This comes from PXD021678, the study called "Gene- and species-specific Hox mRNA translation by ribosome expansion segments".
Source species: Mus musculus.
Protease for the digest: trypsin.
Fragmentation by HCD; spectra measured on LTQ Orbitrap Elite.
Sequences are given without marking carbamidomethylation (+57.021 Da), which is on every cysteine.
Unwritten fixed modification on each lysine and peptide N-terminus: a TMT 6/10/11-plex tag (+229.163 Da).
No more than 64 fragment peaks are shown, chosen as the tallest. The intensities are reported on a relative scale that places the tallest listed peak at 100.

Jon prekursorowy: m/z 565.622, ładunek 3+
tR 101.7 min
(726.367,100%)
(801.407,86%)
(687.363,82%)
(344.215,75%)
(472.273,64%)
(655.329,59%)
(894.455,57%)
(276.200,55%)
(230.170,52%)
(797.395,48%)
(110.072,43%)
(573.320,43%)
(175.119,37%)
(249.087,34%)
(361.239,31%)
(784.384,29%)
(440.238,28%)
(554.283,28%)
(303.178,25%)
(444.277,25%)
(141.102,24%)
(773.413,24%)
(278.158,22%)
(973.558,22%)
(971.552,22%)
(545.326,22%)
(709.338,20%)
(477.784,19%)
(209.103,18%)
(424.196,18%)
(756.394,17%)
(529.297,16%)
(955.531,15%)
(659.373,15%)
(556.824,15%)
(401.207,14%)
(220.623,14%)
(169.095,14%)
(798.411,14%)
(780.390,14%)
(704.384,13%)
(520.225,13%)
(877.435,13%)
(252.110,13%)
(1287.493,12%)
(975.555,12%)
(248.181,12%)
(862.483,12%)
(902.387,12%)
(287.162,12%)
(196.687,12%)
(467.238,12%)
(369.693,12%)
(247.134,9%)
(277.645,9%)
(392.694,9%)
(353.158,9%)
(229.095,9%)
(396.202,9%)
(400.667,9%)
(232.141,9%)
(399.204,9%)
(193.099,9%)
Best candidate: NQTNNPAATNHAGR (prob. 99%)
Modifications: only the fixed ones
Elemental formula: C65[13C]4H112N25[15N]O24
Calculated mass: 1693.8447 Da
Matched intensity: 64%
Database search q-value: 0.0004
Protein: NFX1-type zinc finger-containing protein 1 (Znfx1, Q8R151)
Location: 33-46
Neutral mass: 1693.844 Da
Residues whose order the peaks leave open: none
Peak assignments: 175.119 y1, 232.141 y2, 303.178 y3, 440.238 y4, 220.623 y4^2+, 554.283 y5, 277.645 y5^2+, 655.329 y6, 726.367 y7, 399.204 y8^2+, 894.455 y9, 344.215 b1, 472.273 b2, 573.320 b3, 687.363 b4, 801.407 b5, 709.338 y7-NH3, 877.435 y9-NH3, 784.384 b5-NH3, 444.277 a2, 545.326 a3, 659.373 a4, 773.413 a5, 209.103 int HA, 229.095 int NN, 252.110 int NH, 353.158 int TNH, 424.196 int ATNH, 110.072 imm. H, 230.170 whole tag